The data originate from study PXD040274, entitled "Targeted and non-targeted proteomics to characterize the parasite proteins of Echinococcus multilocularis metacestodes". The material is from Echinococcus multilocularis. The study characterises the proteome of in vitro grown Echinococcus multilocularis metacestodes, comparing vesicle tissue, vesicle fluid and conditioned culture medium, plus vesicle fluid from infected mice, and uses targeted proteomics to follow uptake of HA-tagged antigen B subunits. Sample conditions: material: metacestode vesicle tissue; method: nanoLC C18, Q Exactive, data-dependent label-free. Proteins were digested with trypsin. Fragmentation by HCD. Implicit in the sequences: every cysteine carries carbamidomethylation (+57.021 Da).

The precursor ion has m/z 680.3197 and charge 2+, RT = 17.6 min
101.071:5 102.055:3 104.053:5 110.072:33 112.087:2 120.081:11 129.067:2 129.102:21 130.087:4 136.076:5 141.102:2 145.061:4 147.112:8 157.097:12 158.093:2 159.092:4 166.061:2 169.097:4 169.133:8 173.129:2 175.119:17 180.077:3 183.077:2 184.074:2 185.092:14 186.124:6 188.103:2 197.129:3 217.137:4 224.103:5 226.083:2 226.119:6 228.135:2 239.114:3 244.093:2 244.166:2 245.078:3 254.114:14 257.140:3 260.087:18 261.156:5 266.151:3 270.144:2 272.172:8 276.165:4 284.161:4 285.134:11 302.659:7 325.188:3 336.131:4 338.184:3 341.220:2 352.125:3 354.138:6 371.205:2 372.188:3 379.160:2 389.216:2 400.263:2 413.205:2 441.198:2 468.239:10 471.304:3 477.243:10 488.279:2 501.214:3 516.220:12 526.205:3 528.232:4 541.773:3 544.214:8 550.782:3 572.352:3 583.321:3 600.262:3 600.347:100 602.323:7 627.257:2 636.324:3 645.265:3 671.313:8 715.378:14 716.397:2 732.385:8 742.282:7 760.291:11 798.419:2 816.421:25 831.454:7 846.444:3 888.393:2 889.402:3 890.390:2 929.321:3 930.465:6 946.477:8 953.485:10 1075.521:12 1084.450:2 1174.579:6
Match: SGDFHTDPQVTR, high
Precursor mass error: +2.5 ppm
Explained intensity: 54%
Neutral mass: 1358.625 Da
Order not shown by the fragments: S1-G2, P8-V10
Fragment ions:
ion	m/z
imm(Q)	101.071
imm(H)	110.072
imm(R-NH3)	112.087
imm(F)	120.081
b2	145.061
y1-NH3	158.093
y1	175.119
internal PQ	226.119
internal QV	228.135
internal HT	239.114
internal FH-CO	257.140
b3	260.087
y2	276.165
internal FH	285.134
internal PQV	325.188
y8-H2O^2	468.239
y8^2	477.243
a5	516.220
b5-H2O	526.205
y9-H2O^2	541.773
b5	544.214
y9^2	550.782
y5-NH3	583.321
y5	600.347
b6-H2O	627.257
b6	645.265
parent-H2O^2	671.313
y6	715.378
b7-H2O	742.282
b7	760.291
y7-H2O	798.419
y7	816.421
y8	953.485